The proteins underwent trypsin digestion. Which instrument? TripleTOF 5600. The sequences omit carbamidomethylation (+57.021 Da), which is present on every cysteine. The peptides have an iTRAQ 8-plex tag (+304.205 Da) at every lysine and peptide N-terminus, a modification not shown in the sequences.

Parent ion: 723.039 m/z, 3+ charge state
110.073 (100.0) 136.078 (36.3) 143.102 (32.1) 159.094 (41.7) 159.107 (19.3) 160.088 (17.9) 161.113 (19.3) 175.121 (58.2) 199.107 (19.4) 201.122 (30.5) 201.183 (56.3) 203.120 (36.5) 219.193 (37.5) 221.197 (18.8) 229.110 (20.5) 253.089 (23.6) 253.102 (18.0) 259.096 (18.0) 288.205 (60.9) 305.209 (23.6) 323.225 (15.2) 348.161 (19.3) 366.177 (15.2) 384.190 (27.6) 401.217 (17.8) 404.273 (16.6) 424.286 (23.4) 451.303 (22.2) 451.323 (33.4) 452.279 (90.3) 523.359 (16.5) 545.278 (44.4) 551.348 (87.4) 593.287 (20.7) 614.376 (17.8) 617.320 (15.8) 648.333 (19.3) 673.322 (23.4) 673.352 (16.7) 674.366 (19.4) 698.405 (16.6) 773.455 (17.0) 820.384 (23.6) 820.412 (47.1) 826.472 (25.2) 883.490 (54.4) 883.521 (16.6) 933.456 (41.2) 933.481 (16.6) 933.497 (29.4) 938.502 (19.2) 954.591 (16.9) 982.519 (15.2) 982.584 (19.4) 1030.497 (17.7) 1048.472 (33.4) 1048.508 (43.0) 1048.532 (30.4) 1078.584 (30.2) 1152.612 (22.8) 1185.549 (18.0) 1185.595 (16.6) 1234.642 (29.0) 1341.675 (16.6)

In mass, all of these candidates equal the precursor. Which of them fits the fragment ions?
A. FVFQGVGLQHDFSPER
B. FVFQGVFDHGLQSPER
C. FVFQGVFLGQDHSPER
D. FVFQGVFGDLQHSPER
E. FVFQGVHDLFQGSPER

E - FVFQGVHDLFQGSPER. b and y ion matches: 11 for A, 11 for B, 11 for C, 11 for D and 18 for E.

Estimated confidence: very high
Peak assignments: immonium H = 110.07, y1 = 175.12, tag ion = 305.21, int HDL = 366.18, y3-NH3 = 384.19, y3 = 401.22, a1 = 424.29, b1 = 452.28, a2 = 523.36, y5 = 545.28, b2 = 551.35, y10++ = 593.29, y6 = 673.32, b9++ = 674.37, b3 = 698.41, y7 = 820.38, b4 = 826.47, b5 = 883.49, y8 = 933.48, b6 = 982.58, y9-H2O = 1030.50, y9 = 1048.51, y10 = 1185.55, b8 = 1234.64, y12 = 1341.68